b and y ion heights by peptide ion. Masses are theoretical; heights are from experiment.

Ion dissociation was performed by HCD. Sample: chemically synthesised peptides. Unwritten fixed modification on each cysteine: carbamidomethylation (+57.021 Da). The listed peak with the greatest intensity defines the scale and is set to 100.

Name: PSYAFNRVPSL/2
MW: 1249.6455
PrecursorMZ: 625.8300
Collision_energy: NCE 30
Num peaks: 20
132.1019 5 y1
185.0921 98 b2
219.1339 8 y2
316.1867 90 y3
348.1554 44 b3
415.2551 6 y4
418.7061 20 b7++
419.1925 38 b4
468.2403 28 b8++
516.7667 14 b9++
560.2827 15 b10++
566.2609 7 b5
571.3562 15 y5
685.3992 46 y6
832.4676 97 y7
836.4050 23 b7
903.5047 100 y8
935.4734 74 b8
1066.5680 86 y9
1153.6000 76 y10

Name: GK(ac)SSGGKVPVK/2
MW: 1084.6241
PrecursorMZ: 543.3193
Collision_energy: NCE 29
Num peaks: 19
147.1128 21 y1
228.1343 64 b2
246.1812 4 y2
315.1663 23 b3
343.2340 51 y3
386.2398 2 y8++
420.7323 8 b9++
429.7558 15 y9++
442.3024 7 y4
470.2665 2 b10++
514.8086 10 y10++
570.3973 1 y5
627.4188 5 y6
644.3362 6 b7
684.4403 19 y7
743.4046 35 b8
771.4723 34 y8
858.5043 100 y9
939.5258 14 b10

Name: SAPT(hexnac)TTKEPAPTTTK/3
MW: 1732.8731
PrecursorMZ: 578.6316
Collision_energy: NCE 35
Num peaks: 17
147.1128 10 y1
159.0764 25 b2
248.1605 15 y2
256.1292 2 b3
349.2082 16 y3
358.2029 3 y7++
450.2558 11 y4
486.7717 3 y9++
537.2955 3 y10++
547.3086 100 y5
587.8193 13 y11++
618.3457 5 y6
715.3985 82 y7
844.4411 28 y8
972.5360 13 y9
1073.5837 13 y10
1174.6313 16 y11

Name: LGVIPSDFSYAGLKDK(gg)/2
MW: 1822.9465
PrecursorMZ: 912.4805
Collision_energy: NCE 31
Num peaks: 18
171.1128 9 b2
261.1557 5 y1
270.1812 100 b3
376.1827 7 y2
383.2653 8 b4
504.2776 14 y3
617.3617 6 y4
674.3832 20 y5
721.3515 50 y12++
745.4203 16 y6
777.8936 13 y13++
908.4836 8 y7
995.5156 13 y8
1142.5841 12 y9
1257.6110 4 y10
1344.6431 7 y11
1441.6958 71 y12
1554.7799 2 y13

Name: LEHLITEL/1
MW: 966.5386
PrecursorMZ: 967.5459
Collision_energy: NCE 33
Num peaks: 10
243.1339 2 b2
380.1928 100 b3
475.2762 3 y4
493.2769 70 b4
588.3603 2 y5
606.3610 26 b5
707.4086 8 b6
725.4192 6 y6
836.4512 8 b7
854.4618 2 y7

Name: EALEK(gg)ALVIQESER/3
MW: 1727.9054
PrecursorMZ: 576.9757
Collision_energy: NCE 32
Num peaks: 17
175.1190 12 y1
201.0870 10 b2
304.1616 2 y2
324.6510 4 y5++
381.1931 7 y6++
391.1936 23 y3
520.2361 45 y4
643.8568 3 y10++
648.2947 100 y5
685.3515 3 b5
756.3887 6 b6
761.3788 83 y6
860.4472 36 y7
869.4727 10 b7
968.5411 12 b8
973.5313 13 y8
1044.5684 9 y9

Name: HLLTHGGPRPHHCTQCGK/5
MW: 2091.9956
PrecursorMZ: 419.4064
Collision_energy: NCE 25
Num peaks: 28
147.1128 12 y1
204.1343 12 y2
251.1503 34 b2
301.6741 22 b5++
323.8508 13 b9+++
330.1848 3 b6++
356.2017 5 b10+++
358.6956 4 b7++
364.1649 44 y3
364.2343 10 b3
375.4957 5 y9+++
377.1545 25 y6++
401.8880 49 b11+++
445.6840 41 y7++
447.5743 36 b12+++
465.2820 17 b4
478.8874 5 y12+++
492.2235 50 y4
497.8946 100 y13+++
500.9178 10 b13+++
534.6004 13 b14+++
543.5809 44 y14+++
577.2866 46 b15+++
593.2712 34 y5
602.3283 99 b11++
614.9581 5 y16+++
746.3383 8 y13++
753.3018 30 y6

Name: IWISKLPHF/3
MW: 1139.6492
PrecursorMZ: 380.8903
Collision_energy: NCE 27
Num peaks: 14
166.0863 15 y1
200.6026 1 y3++
300.1707 38 b2
303.1452 29 y2
321.1921 5 y5++
364.7081 15 y6++
400.1979 94 y3
421.2502 30 y7++
513.2820 16 y4
514.2898 48 y8++
628.3817 8 b5
641.3770 12 y5
728.4090 100 y6
841.4930 16 y7

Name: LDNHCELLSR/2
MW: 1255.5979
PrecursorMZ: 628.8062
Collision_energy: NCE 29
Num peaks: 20
175.1190 23 y1
229.1183 12 b2
262.1510 22 y2
343.1612 3 b3
375.2350 18 y3
457.7293 65 y7++
480.2201 15 b4
488.3191 16 y4
498.2344 10 b8++
514.7507 95 y8++
572.2642 59 y9++
617.3617 34 y5
640.2508 7 b5
769.2933 9 b6
777.3923 100 y6
882.3774 13 b7
914.4512 22 y7
995.4615 7 b8
1028.4941 15 y8
1143.5211 3 y9

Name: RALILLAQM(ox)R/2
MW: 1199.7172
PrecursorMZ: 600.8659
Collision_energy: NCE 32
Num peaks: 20
175.1190 100 y1
228.1455 13 b2
322.1544 4 y2
340.7445 12 b6++
341.2296 13 b3
374.2127 10 y6++
376.2631 16 b7++
450.2129 8 y3
454.3136 27 b4
521.2501 9 y4
567.3977 58 b5
634.3341 12 y5
680.4818 76 b6
747.4182 15 y6
751.5189 63 b7
860.5023 9 y7
879.5775 65 b8
973.5863 8 y8
1026.6128 9 b9
1044.6234 21 y9

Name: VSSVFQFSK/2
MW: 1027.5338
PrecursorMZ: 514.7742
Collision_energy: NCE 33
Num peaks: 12
147.1128 15 y1
187.1077 47 b2
234.1448 18 y2
274.1397 9 b3
328.6738 4 y5++
378.2080 1 y6++
381.2133 50 y3
509.2718 26 y4
656.3402 100 y5
755.4086 29 y6
842.4407 80 y7
929.4727 89 y8

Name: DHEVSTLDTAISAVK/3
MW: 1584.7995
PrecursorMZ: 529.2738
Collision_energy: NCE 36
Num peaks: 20
147.1128 24 y1
246.1812 20 y2
253.0931 63 b2
317.2183 17 y3
345.2133 1 y7++
382.1357 100 b3
404.2504 64 y4
481.2041 83 b4
499.7249 3 b9++
517.3344 57 y5
568.2361 19 b5
588.3715 46 y6
669.2839 23 b6
689.4192 31 y7
782.3679 6 b7
804.4462 43 y8
897.3948 13 b8
917.5302 3 y9
998.4425 1 b9
1069.4796 1 b10

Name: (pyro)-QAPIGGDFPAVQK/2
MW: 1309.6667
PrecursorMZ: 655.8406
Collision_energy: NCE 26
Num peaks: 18
147.1128 10 y1
275.1714 21 y2
280.1292 36 b3
374.2398 8 y3
393.2133 23 b4
445.2769 3 y4
450.2347 14 b5
507.2562 5 b6
516.2797 1 y10++
542.3297 35 y5
564.8060 100 y11++
622.2831 12 b7
689.3981 22 y6
769.3515 7 b8
804.4250 11 y7
861.4465 28 y8
918.4680 89 y9
1031.5520 8 y10

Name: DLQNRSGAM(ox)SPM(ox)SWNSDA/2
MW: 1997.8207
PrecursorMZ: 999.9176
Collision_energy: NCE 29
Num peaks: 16
406.1569 30 y4
592.2361 11 y5
627.3209 50 b5
660.7872 11 b12++
679.2682 9 y6
714.3529 16 b6
771.3744 26 b7
842.4115 24 b8
854.3643 12 b15++
923.3564 37 y8
989.4469 72 b9
1010.3884 22 y9
1076.4789 100 b10
1320.5671 41 b12
1407.5991 19 b13
1593.6785 18 b14